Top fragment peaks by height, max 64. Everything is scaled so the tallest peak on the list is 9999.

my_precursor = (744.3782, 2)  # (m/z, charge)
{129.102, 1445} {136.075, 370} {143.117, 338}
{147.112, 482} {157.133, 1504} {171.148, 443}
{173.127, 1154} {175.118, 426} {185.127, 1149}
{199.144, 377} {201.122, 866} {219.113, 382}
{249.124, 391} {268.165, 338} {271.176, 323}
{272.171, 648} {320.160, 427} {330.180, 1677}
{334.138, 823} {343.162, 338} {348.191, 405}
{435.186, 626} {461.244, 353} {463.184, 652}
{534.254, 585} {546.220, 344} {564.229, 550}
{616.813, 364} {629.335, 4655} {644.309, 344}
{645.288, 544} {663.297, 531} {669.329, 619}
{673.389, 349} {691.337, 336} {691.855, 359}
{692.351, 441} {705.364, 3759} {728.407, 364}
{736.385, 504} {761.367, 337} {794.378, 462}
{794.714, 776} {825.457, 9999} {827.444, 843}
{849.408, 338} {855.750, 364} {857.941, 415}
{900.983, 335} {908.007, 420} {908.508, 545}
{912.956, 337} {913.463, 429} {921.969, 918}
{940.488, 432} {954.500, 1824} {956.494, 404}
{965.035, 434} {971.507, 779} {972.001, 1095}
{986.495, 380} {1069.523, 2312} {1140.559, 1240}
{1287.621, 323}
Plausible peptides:
* VTFADEPVPAANTR | confident, 99%
Molecular formula: C65H102N18O22; Share of listed intensity explained: 55%; Source protein: MupG family TIM beta-alpha barrel fold protein (WMQ36_10570, A0ABV1D4U9); Location: 289-302; Species: Enterocloster hominis; Neutral mass: 1486.742 Da
Marked peaks:
- 825.457: y8
- 629.335: y6
- 1069.523: y10
- 954.500: y9
- 330.180: b3-H2O
- 1140.559: y11
- 173.127: a2
- 201.122: b2
- 334.138: int(FAD)
- 463.184: int(FADE)
- 435.186: int(TFAD)
- 534.254: b5
- 645.288: b6-H2O
- 663.297: b6
- 320.160: int(TFA)
- 175.118: y1
- 348.191: b3
- 249.124: int(TF)
- 219.113: int(FA)
- 728.407: y7
- 461.244: y4
- 268.165: int(VPA)
- 1287.621: y12

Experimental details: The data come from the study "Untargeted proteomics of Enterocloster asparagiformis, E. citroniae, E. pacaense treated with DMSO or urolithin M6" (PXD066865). The sample: material: cell lysate; treatment: vehicle (DMSO); time: 4 h. Cleavage enzyme: trypsin. Spectra from Orbitrap Fusion.